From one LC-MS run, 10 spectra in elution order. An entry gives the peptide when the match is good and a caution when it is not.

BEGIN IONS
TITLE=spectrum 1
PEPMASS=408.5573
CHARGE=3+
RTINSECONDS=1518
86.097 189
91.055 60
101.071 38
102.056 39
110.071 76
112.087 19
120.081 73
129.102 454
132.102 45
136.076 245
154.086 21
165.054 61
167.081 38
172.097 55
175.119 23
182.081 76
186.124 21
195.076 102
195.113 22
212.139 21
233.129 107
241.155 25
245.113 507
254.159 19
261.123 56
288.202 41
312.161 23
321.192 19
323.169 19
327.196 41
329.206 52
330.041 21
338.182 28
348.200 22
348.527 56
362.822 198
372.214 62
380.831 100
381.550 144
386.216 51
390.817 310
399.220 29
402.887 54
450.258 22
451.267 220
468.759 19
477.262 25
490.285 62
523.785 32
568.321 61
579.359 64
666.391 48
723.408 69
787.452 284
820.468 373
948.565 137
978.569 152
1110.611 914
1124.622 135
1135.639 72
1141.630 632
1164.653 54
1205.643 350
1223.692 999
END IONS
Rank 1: QM(+15.99)KPGSKIRY 0.99
What each peak is: y1 at 182.081; y2 at 338.182; y3 at 451.267; y4 at 579.359; y5 at 666.391; y6 at 723.408; y7 at 820.468; y8 at 948.565; a1 at 101.071; precursor-17^3+ at 402.887; L/I immonium at 86.097; R-17 immonium at 112.087; Y immonium at 136.076

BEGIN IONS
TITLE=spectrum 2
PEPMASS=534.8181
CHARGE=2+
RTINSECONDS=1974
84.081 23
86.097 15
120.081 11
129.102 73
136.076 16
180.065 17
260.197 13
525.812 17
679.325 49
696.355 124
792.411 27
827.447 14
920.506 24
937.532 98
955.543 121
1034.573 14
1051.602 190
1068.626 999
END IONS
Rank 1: NPRRGDIKL 0.90
What each peak is: y2 at 260.197; b6 at 696.355; b8 at 937.532; b6-17 at 679.325; b7-17 at 792.411; b8-17 at 920.506; precursor-18^2+ at 525.812; precursor at 1068.626; K-17 immonium at 84.081; L/I immonium at 86.097

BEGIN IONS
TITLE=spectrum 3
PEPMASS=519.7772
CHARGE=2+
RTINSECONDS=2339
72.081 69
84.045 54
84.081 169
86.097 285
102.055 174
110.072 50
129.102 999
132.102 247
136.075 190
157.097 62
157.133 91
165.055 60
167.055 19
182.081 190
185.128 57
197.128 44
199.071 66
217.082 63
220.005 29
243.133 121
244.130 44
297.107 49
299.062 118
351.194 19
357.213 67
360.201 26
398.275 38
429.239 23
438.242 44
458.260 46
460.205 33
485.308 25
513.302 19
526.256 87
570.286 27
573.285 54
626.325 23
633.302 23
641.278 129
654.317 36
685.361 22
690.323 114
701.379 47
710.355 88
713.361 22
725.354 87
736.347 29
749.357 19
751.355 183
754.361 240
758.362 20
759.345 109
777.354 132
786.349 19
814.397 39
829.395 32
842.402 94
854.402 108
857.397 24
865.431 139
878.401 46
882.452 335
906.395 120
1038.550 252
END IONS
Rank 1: GVKIDKTDY 0.99
What each peak is: y1 at 182.081; y2 at 297.107; y5 at 641.278; y6 at 754.361; y7 at 882.452; b2 at 157.097; b4 at 398.275; b5 at 513.302; b8^2+ at 429.239; y6-18 at 736.347; y7-17 at 865.431; a2 at 129.102; a5 at 485.308; precursor at 1038.550; internal TD-18 at 199.071; internal TD at 217.082; internal DK at 244.130; internal KID at 357.213; internal IDKT at 458.260; internal DKTD at 460.205; V immonium at 72.081; K-17 immonium at 84.081; L/I immonium at 86.097; Y immonium at 136.075

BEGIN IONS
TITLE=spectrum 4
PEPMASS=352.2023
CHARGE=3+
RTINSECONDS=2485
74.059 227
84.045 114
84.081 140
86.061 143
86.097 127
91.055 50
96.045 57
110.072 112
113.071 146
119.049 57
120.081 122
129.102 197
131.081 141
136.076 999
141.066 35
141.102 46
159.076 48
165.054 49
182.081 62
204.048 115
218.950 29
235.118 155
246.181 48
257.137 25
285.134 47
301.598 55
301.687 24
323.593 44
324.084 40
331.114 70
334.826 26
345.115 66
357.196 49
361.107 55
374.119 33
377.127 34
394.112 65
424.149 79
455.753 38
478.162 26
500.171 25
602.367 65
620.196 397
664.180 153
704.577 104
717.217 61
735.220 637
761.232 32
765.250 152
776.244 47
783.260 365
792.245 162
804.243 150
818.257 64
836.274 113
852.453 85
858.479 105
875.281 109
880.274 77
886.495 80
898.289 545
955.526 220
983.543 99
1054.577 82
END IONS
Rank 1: APHFPMKKV 0.80
What each peak is: y2 at 246.181; y5 at 602.367; y5^2+ at 301.687; y7 at 886.495; y8 at 983.543; a2 at 141.102; precursor at 1054.577; K-17 immonium at 84.081; H immonium at 110.072; F immonium at 120.081

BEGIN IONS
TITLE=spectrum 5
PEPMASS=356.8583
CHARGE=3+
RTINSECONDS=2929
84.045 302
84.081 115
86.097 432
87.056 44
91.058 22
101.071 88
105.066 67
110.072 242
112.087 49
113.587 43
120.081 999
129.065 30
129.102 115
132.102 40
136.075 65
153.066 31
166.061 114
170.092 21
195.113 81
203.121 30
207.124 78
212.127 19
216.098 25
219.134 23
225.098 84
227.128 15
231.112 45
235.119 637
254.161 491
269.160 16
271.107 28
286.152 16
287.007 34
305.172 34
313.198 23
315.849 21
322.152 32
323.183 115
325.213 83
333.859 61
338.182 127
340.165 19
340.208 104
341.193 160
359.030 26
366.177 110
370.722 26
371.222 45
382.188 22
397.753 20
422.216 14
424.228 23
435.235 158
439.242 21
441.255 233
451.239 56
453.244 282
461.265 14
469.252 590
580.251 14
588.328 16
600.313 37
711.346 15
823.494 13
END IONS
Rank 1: RPSQFPHSL 0.99
What each peak is: y1 at 132.102; y2 at 219.134; y4 at 453.244; y4^2+ at 227.128; y5 at 600.313; b2 at 254.161; b3 at 341.193; b4 at 469.252; y3-18 at 338.182; y4-18 at 435.235; y6-17 at 711.346; b3-18 at 323.183; b4-18 at 451.239; a3 at 313.198; a4 at 441.255; internal PH-28 at 207.124; internal SQ at 216.098; internal HS at 225.098; internal PH at 235.119; internal PHS at 322.152; internal FPH at 382.188; Q-17 immonium at 84.045; L/I immonium at 86.097; Q immonium at 101.071; H immonium at 110.072; R-17 immonium at 112.087; F immonium at 120.081

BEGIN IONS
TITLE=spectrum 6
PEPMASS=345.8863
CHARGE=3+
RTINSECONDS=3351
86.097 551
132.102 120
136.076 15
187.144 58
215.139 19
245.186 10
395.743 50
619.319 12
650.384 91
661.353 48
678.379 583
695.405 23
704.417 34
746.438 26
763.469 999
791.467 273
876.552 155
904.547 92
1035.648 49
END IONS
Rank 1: RPRPGNILL 0.90
What each peak is: y1 at 132.102; y2 at 245.186; b6 at 678.379; b7 at 791.467; b8 at 904.547; b6-17 at 661.353; a6 at 650.384; a7 at 763.469; a8 at 876.552; precursor at 1035.648; L/I immonium at 86.097

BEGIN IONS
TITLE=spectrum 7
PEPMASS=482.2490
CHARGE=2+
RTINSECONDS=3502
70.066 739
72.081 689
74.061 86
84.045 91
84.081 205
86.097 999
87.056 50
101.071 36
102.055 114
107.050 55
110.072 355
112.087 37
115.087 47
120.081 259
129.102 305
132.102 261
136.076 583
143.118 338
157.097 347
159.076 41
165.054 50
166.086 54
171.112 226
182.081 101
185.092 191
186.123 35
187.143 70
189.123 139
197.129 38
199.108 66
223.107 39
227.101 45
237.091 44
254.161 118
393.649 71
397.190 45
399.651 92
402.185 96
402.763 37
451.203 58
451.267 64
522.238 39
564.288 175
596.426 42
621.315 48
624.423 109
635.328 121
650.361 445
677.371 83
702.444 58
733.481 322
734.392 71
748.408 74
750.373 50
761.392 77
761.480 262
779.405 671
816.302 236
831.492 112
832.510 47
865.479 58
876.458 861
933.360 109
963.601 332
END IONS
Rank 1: SPEGRFTGL 0.99
What each peak is: y1 at 132.102; y2 at 189.123; y6 at 650.361; y7 at 779.405; y8 at 876.458; b2 at 185.092; y2-18 at 171.112; y7-18 at 761.392; a2 at 157.097; internal TG at 159.076; internal PE-28 at 199.108; internal PE at 227.101; P immonium at 70.066; T immonium at 74.061; E-18 immonium at 84.045; L/I immonium at 86.097; E immonium at 102.055; R-17 immonium at 112.087; F immonium at 120.081

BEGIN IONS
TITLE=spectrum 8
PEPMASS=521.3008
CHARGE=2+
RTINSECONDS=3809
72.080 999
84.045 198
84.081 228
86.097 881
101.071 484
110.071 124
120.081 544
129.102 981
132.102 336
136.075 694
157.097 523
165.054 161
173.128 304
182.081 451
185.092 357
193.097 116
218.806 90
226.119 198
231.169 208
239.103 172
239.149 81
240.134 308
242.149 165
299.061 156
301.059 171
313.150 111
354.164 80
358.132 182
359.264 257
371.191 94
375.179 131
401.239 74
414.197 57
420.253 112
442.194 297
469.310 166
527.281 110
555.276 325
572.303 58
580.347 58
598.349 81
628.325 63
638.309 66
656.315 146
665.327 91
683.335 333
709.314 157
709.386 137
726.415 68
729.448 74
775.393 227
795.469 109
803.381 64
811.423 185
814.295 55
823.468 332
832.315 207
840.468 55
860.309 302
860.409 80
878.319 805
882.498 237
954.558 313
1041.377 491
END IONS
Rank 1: SPQELQKVL 0.95
What each peak is: y1 at 132.102; y2 at 231.169; y3 at 359.264; y6 at 729.448; y8 at 954.558; b2 at 185.092; b3 at 313.150; b4 at 442.194; b5 at 555.276; b6 at 683.335; b7 at 811.423; y4-18 at 469.310; y7-18^2+ at 420.253; b6-18 at 665.327; a2 at 157.097; a4 at 414.197; a5 at 527.281; internal QEL at 371.191; V immonium at 72.080; E-18 immonium at 84.045; K-17 immonium at 84.081; L/I immonium at 86.097; Q immonium at 101.071
Apparently also in the isolation window: RSMPPSFGY (2+), giving y1 at 182.081; y2 at 239.103; b3 at 375.179; b6 at 656.315; b7 at 803.381; b8 at 860.409

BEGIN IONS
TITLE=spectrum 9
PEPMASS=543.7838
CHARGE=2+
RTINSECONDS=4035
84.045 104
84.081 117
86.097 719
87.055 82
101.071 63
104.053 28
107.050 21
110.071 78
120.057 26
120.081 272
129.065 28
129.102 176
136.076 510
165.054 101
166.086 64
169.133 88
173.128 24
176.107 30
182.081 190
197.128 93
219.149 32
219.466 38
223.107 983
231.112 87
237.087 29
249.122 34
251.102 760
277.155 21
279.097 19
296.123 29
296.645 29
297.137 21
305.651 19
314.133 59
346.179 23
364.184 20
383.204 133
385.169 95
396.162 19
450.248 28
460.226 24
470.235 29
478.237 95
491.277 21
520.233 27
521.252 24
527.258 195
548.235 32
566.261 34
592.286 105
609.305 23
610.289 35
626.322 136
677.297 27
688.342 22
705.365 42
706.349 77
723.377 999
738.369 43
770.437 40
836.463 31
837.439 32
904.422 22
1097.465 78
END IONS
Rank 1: SYLPVGSHNL 0.99
What each peak is: y3 at 383.204; y4 at 470.235; y5 at 527.258; y6 at 626.322; y7 at 723.377; y8 at 836.463; b2 at 251.102; b3 at 364.184; b9^2+ at 478.237; y6-17 at 609.305; y7-18 at 705.365; y7-17 at 706.349; b3-18 at 346.179; a2 at 223.107; internal PV-28 at 169.133; internal PV at 197.128; internal YL at 277.155; internal GSHN at 396.162; internal PVGSHN at 592.286; L/I immonium at 86.097; N immonium at 87.055; H immonium at 110.071; Y immonium at 136.076

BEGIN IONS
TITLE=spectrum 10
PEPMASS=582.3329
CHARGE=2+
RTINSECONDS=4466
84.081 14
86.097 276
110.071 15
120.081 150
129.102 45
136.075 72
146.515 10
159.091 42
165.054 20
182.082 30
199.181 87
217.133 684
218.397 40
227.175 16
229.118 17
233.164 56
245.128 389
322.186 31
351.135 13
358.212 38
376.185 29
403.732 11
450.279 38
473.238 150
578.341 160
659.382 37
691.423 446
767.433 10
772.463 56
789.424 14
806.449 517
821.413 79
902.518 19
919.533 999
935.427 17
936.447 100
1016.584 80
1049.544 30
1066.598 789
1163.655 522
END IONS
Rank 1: PFLDIQKRF 0.99
What each peak is: y2 at 322.186; y3 at 450.279; y4 at 578.341; y5 at 691.423; y6 at 806.449; y6^2+ at 403.732; y7 at 919.533; y8 at 1066.598; b2 at 245.128; b3 at 358.212; b4 at 473.238; y6-17 at 789.424; y7-17 at 902.518; a2 at 217.133; precursor at 1163.655; internal LD at 229.118; internal FLD at 376.185; K-17 immonium at 84.081; L/I immonium at 86.097; F immonium at 120.081

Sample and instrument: Sample origin: Homo sapiens. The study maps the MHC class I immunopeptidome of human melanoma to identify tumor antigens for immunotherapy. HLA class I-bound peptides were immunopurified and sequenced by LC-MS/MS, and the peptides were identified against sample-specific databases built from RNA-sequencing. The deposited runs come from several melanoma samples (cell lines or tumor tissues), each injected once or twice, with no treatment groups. Tissue or cell lysis in CHAPS buffer, MHC I immunoprecipitation with W6/32 antibody beads, acid elution, C18 stage-tip peptide isolation; nanoLC-MS/MS on Orbitrap (Q Exactive HF / HF-X), positive mode, data-dependent acquisition. Conditions of this sample: extract: MHC class I immunoprecipitated peptides. Peptides analyzed as is, no protease digest.